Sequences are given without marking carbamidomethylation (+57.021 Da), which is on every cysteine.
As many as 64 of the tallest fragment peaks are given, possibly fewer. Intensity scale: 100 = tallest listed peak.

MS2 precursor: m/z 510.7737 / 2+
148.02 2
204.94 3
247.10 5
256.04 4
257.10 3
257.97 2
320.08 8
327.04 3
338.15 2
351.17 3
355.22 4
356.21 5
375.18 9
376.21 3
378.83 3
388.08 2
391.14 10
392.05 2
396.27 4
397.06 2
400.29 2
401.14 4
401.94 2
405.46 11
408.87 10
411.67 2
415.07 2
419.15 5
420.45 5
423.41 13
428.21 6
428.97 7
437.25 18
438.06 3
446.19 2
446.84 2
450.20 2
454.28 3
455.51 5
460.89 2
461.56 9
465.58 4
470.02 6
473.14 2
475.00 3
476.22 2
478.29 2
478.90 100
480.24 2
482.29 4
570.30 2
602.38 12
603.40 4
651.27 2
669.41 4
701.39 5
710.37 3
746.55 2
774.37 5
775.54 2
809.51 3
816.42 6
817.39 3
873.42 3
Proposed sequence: GM[Oxidation]DVVKKVE, probability 0.99
Modifications: oxidation on M2 | Theoretical neutral mass: 1019.5321 Da | Error: +0.7 ppm | Explained intensity: 30% | Bonds covered: 6 of 8 | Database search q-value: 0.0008 | Organism: Schizosaccharomyces pombe | Neutral mass: 1019.533 Da | Residues the ladder does not order: G1-M2, V5-K6
Identified fragments:
b8++ 437.25
y5+ 602.38
y7++ 408.87
a4+ 391.14
y3+ 375.18
b3+ 320.08
y7+ 816.42
b7+ 774.37
y2+ 247.10
b4+ 419.15
y6+ 701.39
y5+ iso1 603.40
b4-H2O+ 401.14
b2+ 204.94
y7+ iso1 817.39
y3+ iso1 376.21
b8+ 873.42
y1+ 148.02
b7+ iso1 775.54

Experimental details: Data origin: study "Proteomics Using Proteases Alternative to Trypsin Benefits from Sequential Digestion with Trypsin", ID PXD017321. Sample organism: Schizosaccharomyces pombe OY26. Experimental condition: strain: oy26; material: whole cell lysate; extract: in-gel digest with GluC. The peptides come from proteins digested with Glu-C. MS instrument: LTQ Orbitrap Elite | fragmentation: CID. The fragment scans are low resolution (about ±0.5 m/z).